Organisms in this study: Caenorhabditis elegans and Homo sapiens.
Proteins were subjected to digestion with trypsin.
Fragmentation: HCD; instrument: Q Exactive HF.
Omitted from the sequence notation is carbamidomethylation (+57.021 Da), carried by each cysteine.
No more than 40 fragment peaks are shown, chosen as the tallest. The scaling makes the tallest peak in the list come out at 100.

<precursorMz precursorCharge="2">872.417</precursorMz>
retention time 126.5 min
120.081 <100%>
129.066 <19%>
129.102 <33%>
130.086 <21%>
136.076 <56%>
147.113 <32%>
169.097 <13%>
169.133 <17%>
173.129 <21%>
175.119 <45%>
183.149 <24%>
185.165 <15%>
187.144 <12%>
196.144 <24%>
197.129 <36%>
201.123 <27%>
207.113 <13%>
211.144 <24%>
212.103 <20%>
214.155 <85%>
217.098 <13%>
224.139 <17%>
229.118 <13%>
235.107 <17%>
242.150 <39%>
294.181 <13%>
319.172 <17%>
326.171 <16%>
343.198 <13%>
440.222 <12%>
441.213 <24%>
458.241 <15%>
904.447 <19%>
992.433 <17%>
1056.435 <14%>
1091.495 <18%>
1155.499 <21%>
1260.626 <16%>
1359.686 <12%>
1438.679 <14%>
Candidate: QIFSIVEENM[Oxidation]NEFK
Est. probability: 0.90
Explained intensity: 45% | Cleavages seen: 5 of 13 | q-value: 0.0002 | Protein: Death domain-containing protein (thoc-1, Q9N5E3) | Protein's organism: Caenorhabditis elegans | Precursor neutral mass: 1742.819 Da | Order not fixed by the main ion series: Q1-I2, F3-I5, E7-E12
Ion assignments: 147.113 = y1, 294.181 = y2, 1056.435 = y8, 1155.499 = y9, 242.150 = b2, 129.102 = y1-H2O, 130.086 = y1-NH3, 992.433 = y8-CH4SO, 1091.495 = y9-CH4SO, 1438.679 = y12-CH4SO, 224.139 = b2-H2O, 458.241 = b4-H2O, 214.155 = a2, 120.081 = immonium F